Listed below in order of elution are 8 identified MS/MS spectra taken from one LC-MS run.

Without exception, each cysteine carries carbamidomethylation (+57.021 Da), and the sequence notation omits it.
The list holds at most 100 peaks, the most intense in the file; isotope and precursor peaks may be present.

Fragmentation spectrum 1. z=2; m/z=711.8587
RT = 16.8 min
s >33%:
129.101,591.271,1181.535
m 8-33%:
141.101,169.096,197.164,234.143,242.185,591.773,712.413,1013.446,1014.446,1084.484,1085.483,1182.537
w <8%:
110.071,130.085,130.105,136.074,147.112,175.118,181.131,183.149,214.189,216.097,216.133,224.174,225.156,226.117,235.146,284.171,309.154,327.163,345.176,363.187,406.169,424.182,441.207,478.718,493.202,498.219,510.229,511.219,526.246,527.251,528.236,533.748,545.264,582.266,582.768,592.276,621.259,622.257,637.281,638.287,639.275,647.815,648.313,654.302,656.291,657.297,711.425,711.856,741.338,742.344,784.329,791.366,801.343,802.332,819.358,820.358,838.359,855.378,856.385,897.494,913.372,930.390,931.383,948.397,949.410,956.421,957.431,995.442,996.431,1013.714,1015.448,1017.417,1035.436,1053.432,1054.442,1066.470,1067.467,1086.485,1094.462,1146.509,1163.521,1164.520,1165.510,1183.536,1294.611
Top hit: KIPAGTNSQYESK
Chance of being right: 99%
Mods: none; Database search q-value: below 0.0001; Precursor neutral mass: 1421.703 Da; Stretches of unproven order: none
Matched peaks:
y1-H2O 129.101
y1-NH3 130.085
y1-H2O iso1 130.105
Imm-Y 136.074
internal-PA-CO 141.101
y1 147.112
internal-PA 169.096
a2 214.189
internal-TN 216.097
y2-H2O 216.133
b2-H2O 224.174
b2-NH3 225.156
internal-PAG 226.117
y2 234.143
y2 iso1 235.146
b2 242.185
internal-PAGT 327.163
y3-H2O 345.176
y3 363.187
internal-PAGTN 441.207
y8^2 478.718
internal-NSQY 493.202
y9-H2O^2 498.219
y4 526.246
y4 iso1 527.251
internal-PAGTNS 528.236
y11-H2O^2 582.266
y11-H2O^2 iso1 582.768
y11^2 591.271
y11^2 iso1 591.773
y11^2 iso2 592.276
y5-NH3 637.281
y12^2 647.815
y12^2 iso1 648.313
y5 654.302
prec^2 711.856
y6 741.338
y6 iso1 742.344
y7-NH3 838.359
y7 855.378
y7 iso1 856.385
y8 956.421
y8 iso1 957.431
y9-H2O 995.442
y9 1013.446
y9 iso1 1014.446
y9 iso2 1015.448
y10-H2O 1066.470
y10-H2O iso1 1067.467
y10 1084.484
y10 iso1 1085.483
y10 iso2 1086.485
y11-H2O 1163.521
y11-H2O iso1 1164.520
y11 1181.535
y11 iso1 1182.537
y11 iso2 1183.536
y12 1294.611

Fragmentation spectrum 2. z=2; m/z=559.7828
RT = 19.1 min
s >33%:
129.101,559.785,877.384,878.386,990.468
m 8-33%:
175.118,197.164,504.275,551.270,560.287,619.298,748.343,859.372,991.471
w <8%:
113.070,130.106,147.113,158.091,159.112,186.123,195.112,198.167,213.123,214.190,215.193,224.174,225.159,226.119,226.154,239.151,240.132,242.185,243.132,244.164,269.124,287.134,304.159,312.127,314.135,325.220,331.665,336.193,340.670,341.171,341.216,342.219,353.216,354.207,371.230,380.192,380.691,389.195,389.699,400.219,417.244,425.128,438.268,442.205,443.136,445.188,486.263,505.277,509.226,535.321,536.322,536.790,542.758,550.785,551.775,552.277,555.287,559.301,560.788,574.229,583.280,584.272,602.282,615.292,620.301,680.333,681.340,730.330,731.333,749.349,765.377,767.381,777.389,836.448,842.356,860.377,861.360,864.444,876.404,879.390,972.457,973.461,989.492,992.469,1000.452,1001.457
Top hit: KIEEDSLER
Chance of being right: 99%
Mods: none; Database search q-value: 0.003; Precursor neutral mass: 1117.551 Da; Stretches of unproven order: none
Matched peaks:
y1-NH3 158.091
y1 175.118
a2 214.190
a2 iso1 215.193
b2-H2O 224.174
b2-NH3 225.159
b2 242.185
internal-IE 243.132
y2-NH3 287.134
y2 304.159
b3-H2O 353.216
b3 371.230
y3-NH3 400.219
y3 417.244
internal-EDSL 445.188
y4-H2O 486.263
y4 504.275
y4 iso1 505.277
prec-H2O^2 550.785
prec-NH3^2 551.270
prec-NH3^2 iso1 551.775
prec-NH3^2 iso2 552.277
prec^2 559.785
prec^2 iso1 560.287
prec^2 iso2 560.788
b5 615.292
y5 619.298
y5 iso1 620.301
y6-H2O 730.330
y6-H2O iso1 731.333
y6 748.343
y6 iso1 749.349
y7-H2O 859.372
y7-H2O iso1 860.377
y7 877.384
y7 iso1 878.386
y7 iso2 879.390
y8-H2O 972.457
y8-H2O iso1 973.461
y8 990.468
y8 iso1 991.471
y8 iso2 992.469

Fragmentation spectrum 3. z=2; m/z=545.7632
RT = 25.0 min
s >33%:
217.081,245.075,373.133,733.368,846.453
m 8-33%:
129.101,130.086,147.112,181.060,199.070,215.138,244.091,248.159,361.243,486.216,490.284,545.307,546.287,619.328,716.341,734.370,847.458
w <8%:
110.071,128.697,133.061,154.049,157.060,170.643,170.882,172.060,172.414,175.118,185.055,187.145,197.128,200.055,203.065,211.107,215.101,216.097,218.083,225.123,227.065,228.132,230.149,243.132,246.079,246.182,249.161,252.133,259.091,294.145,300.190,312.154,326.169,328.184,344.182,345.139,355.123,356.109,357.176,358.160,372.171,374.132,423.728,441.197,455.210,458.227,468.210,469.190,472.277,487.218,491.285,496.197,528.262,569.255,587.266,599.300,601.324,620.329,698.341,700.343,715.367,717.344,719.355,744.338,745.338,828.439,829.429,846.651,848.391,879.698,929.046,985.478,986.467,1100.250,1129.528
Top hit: DEINEEITK
Chance of being right: 99%
Mods: none; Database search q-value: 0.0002; Precursor neutral mass: 1089.512 Da; Stretches of unproven order: D1-E2
Matched peaks:
y1-H2O 129.101
y1-NH3 130.086
y1 147.112
internal-IT-CO 187.145
internal-IT-H2O 197.128
internal-IT 215.138
internal-NE-CO 216.097
a2 217.081
a2 iso1 218.083
internal-EI-H2O 225.123
b2-H2O 227.065
internal-IN 228.132
y2-H2O 230.149
internal-EI 243.132
internal-NE 244.091
b2 245.075
b2 iso1 246.079
y2 248.159
y2 iso1 249.161
internal-EE 259.091
internal-EIT-H2O 326.169
internal-EIT 344.182
internal-NEE-H2O 355.123
internal-EIN 357.176
b3 358.160
y3 361.243
internal-NEE 373.133
y7^2 423.728
y4-H2O 472.277
internal-EINE 486.216
internal-EINE iso1 487.218
y4 490.284
y4 iso1 491.285
y5 619.328
y5 iso1 620.329
y6-H2O 715.367
y6-NH3 716.341
y6-NH3 iso1 717.344
y6 733.368
y6 iso1 734.370
y7-H2O 828.439
y7-NH3 829.429
y7 846.453
y7 iso1 847.458

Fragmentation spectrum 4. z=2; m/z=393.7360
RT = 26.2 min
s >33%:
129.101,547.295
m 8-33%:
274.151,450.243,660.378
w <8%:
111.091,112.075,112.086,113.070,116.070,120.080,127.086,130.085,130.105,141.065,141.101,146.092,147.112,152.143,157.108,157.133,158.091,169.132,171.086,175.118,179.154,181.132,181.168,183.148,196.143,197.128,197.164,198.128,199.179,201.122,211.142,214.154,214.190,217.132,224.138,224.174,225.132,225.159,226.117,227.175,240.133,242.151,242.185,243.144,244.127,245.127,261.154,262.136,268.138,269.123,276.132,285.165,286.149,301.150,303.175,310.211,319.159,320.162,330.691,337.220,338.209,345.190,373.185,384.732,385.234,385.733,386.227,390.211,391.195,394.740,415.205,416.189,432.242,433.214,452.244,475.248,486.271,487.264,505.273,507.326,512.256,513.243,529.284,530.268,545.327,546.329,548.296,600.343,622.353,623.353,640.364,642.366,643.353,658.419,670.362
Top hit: QLIIGDK
Chance of being right: 90%
Mods: none; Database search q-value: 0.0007; Precursor neutral mass: 785.457 Da; Stretches of unproven order: none
Matched peaks:
y1-H2O 129.101
y1-NH3 130.085
y1-H2O iso1 130.105
y1 147.112
a2 214.154
b2-H2O 224.138
b2 242.151
y2-H2O 244.127
y2 262.136
y3-H2O 301.150
y3 319.159
y3 iso1 320.162
b3-H2O 337.220
b3-NH3 338.209
prec-H2O^2 384.732
prec-H2O^2 iso1 385.234
prec-H2O^2 iso2 385.733
y4 432.242
b5-H2O 507.326
y5 545.327
y5 iso1 546.329
b6-H2O 622.353
b6-H2O iso1 623.353
b6 640.364
y6 658.419

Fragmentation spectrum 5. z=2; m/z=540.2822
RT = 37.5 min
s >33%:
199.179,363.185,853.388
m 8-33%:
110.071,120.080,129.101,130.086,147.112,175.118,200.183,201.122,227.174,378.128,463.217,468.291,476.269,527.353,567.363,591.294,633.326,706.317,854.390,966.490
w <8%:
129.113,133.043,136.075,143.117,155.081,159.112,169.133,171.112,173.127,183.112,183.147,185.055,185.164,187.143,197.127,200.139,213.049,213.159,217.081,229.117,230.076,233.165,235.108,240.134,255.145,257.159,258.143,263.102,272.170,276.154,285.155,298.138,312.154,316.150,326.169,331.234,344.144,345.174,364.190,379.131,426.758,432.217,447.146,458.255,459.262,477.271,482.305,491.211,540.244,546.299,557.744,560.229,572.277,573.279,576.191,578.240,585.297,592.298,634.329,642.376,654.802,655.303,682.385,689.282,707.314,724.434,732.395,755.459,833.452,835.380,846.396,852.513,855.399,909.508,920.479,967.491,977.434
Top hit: IIFDDISEK
Chance of being right: 99%
Mods: none; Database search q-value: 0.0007; Precursor neutral mass: 1078.550 Da; Stretches of unproven order: none
Matched peaks:
Imm-F 120.080
y1-H2O 129.101
y1-NH3 130.086
y1 147.112
internal-IS-CO 173.127
internal-IS-H2O 183.112
a2 199.179
a2 iso1 200.183
internal-IS 201.122
internal-SE 217.081
b2 227.174
internal-DI 229.117
internal-FD-CO 235.108
y2-H2O 258.143
internal-FD 263.102
y2 276.154
internal-DIS-H2O 298.138
internal-DIS 316.150
internal-DDI 344.144
y3-H2O 345.174
y3 363.185
y3 iso1 364.190
internal-FDD 378.128
internal-FDD iso1 379.131
y4-H2O 458.255
y4 476.269
y4 iso1 477.271
internal-IFDD 491.211
y5 591.294
y5 iso1 592.298
y6 706.317
y6 iso1 707.314
y7-H2O 835.380
y7 853.388
y7 iso1 854.390
y7 iso2 855.399
Further peaks fit a co-eluting peptide: IGGGIDVPVPR (2+, m/z 540.31): b2 171.112, y1 175.118, y2 272.170, b4 285.155, y4 468.291, y6 682.385, y9 909.508

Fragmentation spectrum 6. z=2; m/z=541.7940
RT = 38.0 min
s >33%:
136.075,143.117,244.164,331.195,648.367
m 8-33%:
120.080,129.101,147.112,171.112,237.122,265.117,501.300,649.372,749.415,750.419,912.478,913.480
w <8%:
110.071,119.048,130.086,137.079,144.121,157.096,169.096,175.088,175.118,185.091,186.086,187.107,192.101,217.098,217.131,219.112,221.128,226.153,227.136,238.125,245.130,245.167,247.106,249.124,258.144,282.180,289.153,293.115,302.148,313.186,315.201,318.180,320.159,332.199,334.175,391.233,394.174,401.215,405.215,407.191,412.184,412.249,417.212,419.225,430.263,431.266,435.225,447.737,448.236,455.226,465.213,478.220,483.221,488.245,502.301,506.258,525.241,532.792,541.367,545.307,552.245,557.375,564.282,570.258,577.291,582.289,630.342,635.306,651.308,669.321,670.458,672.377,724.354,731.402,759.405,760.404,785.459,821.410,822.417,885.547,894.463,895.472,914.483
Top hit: GIYTFAVSPK
Chance of being right: 99%
Mods: none; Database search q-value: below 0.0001; Precursor neutral mass: 1081.573 Da; Stretches of unproven order: G1-I2
Matched peaks:
Imm-F 120.080
y1-H2O 129.101
y1-NH3 130.086
Imm-Y 136.075
Imm-Y iso1 137.079
a2 143.117
a2 iso1 144.121
y1 147.112
internal-SP-CO 157.096
internal-VS-H2O 169.096
b2 171.112
internal-SP 185.091
internal-VS 187.107
internal-FA 219.112
internal-TF-CO 221.128
y2-H2O 226.153
y2-NH3 227.136
internal-YT-CO 237.122
internal-YT-CO iso1 238.125
y2 244.164
y2 iso1 245.167
internal-YT-H2O 247.106
internal-TF 249.124
internal-AVS 258.144
internal-YT 265.117
internal-TFA-H2O 302.148
y3-H2O 313.186
internal-FAV 318.180
internal-TFA 320.159
y3 331.195
y3 iso1 332.199
b3 334.175
internal-YTF-H2O 394.174
internal-YTF 412.184
y4-H2O 412.249
b4-H2O 417.212
internal-TFAV 419.225
y4 430.263
y4 iso1 431.266
b4 435.225
y8-H2O^2 447.737
y8-H2O^2 iso1 448.236
internal-YTFA 483.221
y5 501.300
y5 iso1 502.301
prec-H2O^2 532.792
b5-H2O 564.282
b5 582.289
y6 648.367
y6 iso1 649.372
y7-H2O 731.402
y7 749.415
y7 iso1 750.419
b8-H2O 821.410
b8-H2O iso1 822.417
y8-H2O 894.463
y8-H2O iso1 895.472
y8 912.478
y8 iso1 913.480
y8 iso2 914.483

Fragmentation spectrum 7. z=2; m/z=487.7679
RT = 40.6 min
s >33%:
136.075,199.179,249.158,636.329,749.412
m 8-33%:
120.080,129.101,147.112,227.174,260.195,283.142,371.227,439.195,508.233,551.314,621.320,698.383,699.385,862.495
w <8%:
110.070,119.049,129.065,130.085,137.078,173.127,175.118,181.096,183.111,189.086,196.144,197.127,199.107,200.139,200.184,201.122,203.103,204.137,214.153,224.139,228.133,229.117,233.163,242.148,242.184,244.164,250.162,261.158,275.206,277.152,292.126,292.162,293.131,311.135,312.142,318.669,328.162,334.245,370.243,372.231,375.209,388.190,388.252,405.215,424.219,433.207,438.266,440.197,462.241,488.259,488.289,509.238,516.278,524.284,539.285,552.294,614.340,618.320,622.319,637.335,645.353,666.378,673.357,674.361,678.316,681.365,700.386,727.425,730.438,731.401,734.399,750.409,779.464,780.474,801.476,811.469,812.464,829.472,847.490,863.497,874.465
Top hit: YIFYQLK
Chance of being right: 99%
Mods: none; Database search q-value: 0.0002; Precursor neutral mass: 973.521 Da; Stretches of unproven order: none
Matched peaks:
Imm-F 120.080
y1-H2O 129.101
y1-NH3 130.085
Imm-Y 136.075
Imm-Y iso1 137.078
y1 147.112
internal-QL-CO 214.153
internal-IF-CO 233.163
internal-QL 242.148
y2-H2O 242.184
a2 249.158
a2 iso1 250.162
y2 260.195
internal-IF 261.158
b2 277.152
internal-FY-CO 283.142
internal-YQ 292.126
internal-YQ iso1 293.131
internal-FY 311.135
internal-FY iso1 312.142
y3-H2O 370.243
y3-NH3 371.227
y3-NH3 iso1 372.231
y3 388.252
b3 424.219
internal-FYQ 439.195
internal-FYQ iso1 440.197
y4 551.314
y5 698.383
y5 iso1 699.385
y5 iso2 700.386
y6 811.469

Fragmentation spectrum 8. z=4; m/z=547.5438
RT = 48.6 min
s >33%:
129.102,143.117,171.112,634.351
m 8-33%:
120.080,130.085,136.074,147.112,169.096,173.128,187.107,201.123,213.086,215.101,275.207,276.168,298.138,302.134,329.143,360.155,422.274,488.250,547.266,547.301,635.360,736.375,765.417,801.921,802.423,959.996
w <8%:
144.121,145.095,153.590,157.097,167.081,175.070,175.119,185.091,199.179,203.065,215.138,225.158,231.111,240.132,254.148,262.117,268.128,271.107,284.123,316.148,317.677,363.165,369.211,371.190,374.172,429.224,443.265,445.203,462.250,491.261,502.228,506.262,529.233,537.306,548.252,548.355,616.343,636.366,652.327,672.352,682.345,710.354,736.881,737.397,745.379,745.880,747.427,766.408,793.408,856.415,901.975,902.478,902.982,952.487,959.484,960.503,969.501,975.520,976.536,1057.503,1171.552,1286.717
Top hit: GLVDSLLEQEKNNLPDFKK
Chance of being right: 99%
Mods: none; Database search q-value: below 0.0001; Precursor neutral mass: 2186.146 Da; Stretches of unproven order: G1-L2, S5-L6, E8-K11
Matched peaks:
Imm-F 120.080
y1-H2O 129.102
y1-NH3 130.085
a2 143.117
a2 iso1 144.121
y1 147.112
b2 171.112
internal-SL-CO 173.128
internal-DS-CO 175.070
internal-PD-CO 185.091
internal-VD-CO 187.107
internal-SL 201.123
internal-DS 203.065
internal-PD 213.086
internal-VD 215.101
y2 275.207
internal-FK 276.168
internal-VDS-H2O 284.123
internal-DSL-H2O 298.138
internal-VDS 302.134
internal-DSL 316.148
y5^2 317.677
internal-PDF 360.155
internal-LEQ 371.190
y3 422.274
internal-PDFK 488.250
y4 537.306
y5-H2O 616.343
y5 634.351
y5 iso1 635.360
y5 iso2 636.366
y11-NH3^2 672.352
y12-H2O^2 736.375
y12-H2O^2 iso1 736.881
y12^2 745.379
y12^2 iso1 745.880
y6 747.427
y13-NH3^2 793.408
y13^2 801.921
y13^2 iso1 802.423
y15^2 901.975
y15^2 iso1 902.478
y15^2 iso2 902.982
y16^2 959.484
y8 975.520

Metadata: Enzymatic digestion was performed using trypsin. Measured on Orbitrap Exploris 480 (HCD).